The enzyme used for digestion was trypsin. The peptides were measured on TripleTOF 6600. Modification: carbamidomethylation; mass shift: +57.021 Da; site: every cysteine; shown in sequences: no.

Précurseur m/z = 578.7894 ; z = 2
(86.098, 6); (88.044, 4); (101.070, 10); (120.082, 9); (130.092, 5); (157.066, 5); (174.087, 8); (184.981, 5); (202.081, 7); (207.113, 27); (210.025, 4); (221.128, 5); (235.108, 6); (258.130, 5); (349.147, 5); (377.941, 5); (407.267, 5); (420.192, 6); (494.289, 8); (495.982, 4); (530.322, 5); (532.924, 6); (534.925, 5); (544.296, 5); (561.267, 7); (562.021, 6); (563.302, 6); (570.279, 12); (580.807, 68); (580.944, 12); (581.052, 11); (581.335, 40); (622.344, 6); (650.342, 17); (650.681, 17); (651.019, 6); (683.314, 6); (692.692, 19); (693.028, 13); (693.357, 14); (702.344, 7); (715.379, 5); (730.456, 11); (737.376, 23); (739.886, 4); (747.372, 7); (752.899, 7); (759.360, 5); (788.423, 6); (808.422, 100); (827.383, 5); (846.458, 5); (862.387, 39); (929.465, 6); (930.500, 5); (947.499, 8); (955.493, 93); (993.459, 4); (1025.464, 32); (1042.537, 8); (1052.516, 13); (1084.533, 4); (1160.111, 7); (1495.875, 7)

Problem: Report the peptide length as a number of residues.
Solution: Its length is 10 residues.

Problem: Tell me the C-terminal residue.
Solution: Residue: lysine (K).

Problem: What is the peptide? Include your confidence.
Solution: NSFADQSFLK, 0.90

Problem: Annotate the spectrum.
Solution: 407.27 -> y3 +FLK | 494.29 -> y4 +S | 622.34 -> y5 +Q | 737.38 -> y6 +D | 808.42 -> y7 +A | 955.49 -> y8 +F | 1042.54 -> y9 +S | 202.08 -> b2 +NS | 349.15 -> b3 +F | 420.19 -> b4 +A | 174.09 -> a2 | 570.28 -> p-NH3++ | 86.10 -> L/I immonium | 101.07 -> Q immonium | 120.08 -> F immonium

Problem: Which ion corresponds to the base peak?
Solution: Assignment for m/z 808.422: y7, i.e. the last 7 residues (ADQSFLK), charge 1+.

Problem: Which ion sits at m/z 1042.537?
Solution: The peak at m/z 1042.537 belongs to y9, i.e. the last 9 residues (SFADQSFLK), charge 1+.

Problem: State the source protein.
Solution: Threonine synthase (thrC, A0A5E6MNP2), residues 203 to 212; number of other genes with the same peptide: 10.